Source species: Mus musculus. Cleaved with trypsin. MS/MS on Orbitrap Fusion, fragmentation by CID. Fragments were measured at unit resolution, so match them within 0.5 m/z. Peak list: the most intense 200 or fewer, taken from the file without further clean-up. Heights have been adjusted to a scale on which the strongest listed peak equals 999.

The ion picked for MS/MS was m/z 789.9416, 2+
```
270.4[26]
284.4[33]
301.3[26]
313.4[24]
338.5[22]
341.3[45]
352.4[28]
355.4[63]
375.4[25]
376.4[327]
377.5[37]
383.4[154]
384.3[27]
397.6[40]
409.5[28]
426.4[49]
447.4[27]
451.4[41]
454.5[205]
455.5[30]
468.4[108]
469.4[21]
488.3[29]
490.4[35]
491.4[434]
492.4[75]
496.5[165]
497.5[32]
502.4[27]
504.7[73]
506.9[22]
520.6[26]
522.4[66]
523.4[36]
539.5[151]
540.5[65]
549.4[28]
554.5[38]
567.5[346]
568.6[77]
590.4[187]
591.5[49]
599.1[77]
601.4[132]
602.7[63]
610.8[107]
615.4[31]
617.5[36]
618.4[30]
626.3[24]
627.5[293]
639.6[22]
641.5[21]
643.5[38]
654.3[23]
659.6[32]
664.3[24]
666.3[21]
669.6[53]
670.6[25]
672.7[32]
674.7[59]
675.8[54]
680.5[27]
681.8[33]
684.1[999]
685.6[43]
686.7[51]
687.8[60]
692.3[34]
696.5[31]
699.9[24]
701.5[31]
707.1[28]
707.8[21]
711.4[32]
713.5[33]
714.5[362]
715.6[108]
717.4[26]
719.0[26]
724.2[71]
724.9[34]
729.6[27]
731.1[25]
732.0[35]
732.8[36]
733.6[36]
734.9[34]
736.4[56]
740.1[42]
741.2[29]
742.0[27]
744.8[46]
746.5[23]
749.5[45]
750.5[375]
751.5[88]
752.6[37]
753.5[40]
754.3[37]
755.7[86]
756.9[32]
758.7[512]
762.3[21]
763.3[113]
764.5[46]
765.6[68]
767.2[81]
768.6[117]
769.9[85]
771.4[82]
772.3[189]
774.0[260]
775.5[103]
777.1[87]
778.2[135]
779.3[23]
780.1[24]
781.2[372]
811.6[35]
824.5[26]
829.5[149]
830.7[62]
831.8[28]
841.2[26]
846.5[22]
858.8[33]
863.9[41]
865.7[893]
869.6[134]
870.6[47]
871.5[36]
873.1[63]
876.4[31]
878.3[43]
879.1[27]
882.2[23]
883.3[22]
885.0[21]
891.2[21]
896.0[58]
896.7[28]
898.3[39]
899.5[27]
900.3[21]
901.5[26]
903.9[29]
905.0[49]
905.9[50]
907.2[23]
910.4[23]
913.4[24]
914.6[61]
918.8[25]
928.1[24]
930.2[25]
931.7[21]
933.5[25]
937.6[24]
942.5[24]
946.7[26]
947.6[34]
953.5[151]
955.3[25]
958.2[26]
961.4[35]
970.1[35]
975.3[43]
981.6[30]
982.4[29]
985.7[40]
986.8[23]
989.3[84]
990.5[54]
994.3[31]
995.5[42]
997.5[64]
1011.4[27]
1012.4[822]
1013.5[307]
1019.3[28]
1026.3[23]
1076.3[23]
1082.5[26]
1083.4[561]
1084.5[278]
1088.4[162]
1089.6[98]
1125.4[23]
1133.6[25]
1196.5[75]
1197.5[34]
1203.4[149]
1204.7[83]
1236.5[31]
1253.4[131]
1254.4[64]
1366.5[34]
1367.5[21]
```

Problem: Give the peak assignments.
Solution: 376.4: y1 +K(+229.16) | 491.4: y2 +D | 590.4: y3 +V | 750.5: y4 +C(+57.02) | 865.7: y5 +D | 1012.4: y6 +F | 1083.4: y7 +A | 627.5: y9++ +GL | 684.1: y10++ +I | 383.4: b4 | 496.5: b5 +L | 567.5: b6 +A | 714.5: b7 +F | 829.5: b8 +D | 989.3: b9 +C(+57.02) | 1088.4: b10 +V | 811.6: b8-H2O | 468.4: a5 | 539.5: a6 | 781.2: precursor-H2O++ | 377.5: y1 13C | 384.3: b4 13C | 492.4: y2 13C | 497.5: b5 13C | 568.6: b6 13C | 591.5: y3 13C | 715.6: b7 13C | 751.5: y4 13C | 830.7: b8 13C | 990.5: b9 13C | 1013.5: y6 13C | 1084.5: y7 13C | 1089.6: b10 13C

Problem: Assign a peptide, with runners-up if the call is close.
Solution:
1. VIIGLAFDC(+57.02)VDK(+229.16): confident, 99%

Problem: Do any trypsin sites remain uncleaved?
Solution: Missed sites: 0.

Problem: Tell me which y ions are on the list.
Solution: y1, y2, y3, y4, y5, y6, y7, y9 and y10.

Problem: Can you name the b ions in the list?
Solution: b4, b5, b6, b7, b8, b9 and b10.